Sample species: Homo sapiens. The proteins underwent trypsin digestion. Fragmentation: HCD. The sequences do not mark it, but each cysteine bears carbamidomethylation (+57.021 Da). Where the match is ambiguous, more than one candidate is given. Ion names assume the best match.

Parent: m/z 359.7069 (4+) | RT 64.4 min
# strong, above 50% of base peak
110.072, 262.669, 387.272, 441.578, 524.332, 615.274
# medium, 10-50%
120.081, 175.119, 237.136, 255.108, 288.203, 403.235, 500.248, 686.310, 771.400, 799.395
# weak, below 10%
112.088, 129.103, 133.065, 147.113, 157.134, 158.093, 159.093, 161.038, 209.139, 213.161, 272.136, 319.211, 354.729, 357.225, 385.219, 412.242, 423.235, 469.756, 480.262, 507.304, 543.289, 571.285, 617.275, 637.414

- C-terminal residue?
  Arginine, written R.

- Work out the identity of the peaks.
  * 175.119 = y(1)
* 288.203 = y(2)
* 387.272 = y(3)
* 524.332 = y(4)
* 262.669 = y(4)^2
* 637.414 = y(5)
* 319.211 = y(5)^2
* 354.729 = y(6)^2
* 412.242 = y(7)^2
* 469.756 = y(8)^2
* 403.235 = y(10)^3
* 441.578 = y(11)^3
* 385.219 = b(3)
* 799.395 = b(7)
* 158.093 = y(1)-NH3
* 507.304 = y(4)-NH3
* 357.225 = a(3)
* 771.400 = a(7)
* 209.139 = int(HV-CO)
* 213.161 = int(VL)
* 237.136 = int(HV)
* 272.136 = int(DR)
* 500.248 = int(DRLD)
* 110.072 = imm H
* 112.088 = imm R-NH3

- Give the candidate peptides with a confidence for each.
  LDRLDDAIHVLR
Confidence in the match: confident, 99%
Competing matches: none in contention

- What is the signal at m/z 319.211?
  For m/z 319.211, the assignment is y(5)^2: the last 5 residues (IHVLR), charge 2+.

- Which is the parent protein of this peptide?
  Transcription factor 12 (TCF12, Q99081), residues 404 to 415.

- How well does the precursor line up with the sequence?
  Computed m/z 359.7059, giving +2.9 ppm error.

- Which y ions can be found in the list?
  y1, y2, y3, y4, y5, y6, y7, y8, y10 and y11.